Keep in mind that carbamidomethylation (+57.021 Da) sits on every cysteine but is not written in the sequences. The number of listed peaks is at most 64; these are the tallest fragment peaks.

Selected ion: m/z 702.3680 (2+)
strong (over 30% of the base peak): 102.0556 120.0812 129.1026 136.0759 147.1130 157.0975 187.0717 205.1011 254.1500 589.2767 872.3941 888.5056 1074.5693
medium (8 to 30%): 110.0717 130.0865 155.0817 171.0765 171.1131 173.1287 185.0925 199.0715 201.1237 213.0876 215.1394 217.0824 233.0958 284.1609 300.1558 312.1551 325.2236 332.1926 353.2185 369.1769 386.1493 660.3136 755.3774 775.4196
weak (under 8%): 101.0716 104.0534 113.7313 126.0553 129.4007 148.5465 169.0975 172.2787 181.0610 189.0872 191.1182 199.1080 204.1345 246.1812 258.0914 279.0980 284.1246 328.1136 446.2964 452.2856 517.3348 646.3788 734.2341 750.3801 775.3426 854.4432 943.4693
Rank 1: ESIGEIEEATVVK
Assignment confidence: very strong
Calculated monoisotopic mass: 1402.7191 Da
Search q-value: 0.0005
Cleavage: one end was not made by the enzyme
Annotation:
129.10	y1-H2O
1074.57	y10
888.51	y8
147.11	y1
102.06	a1
775.42	y7
199.07	b2-H2O
217.08	b2
300.16	int(IGE)
312.16	b3-H2O
130.09	y1-NH3
369.18	b4-H2O
646.38	y6
189.09	a2
246.18	y2
517.33	y5
446.30	y4

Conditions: Digested with trypsin. The instrument in this experiment was Q Exactive.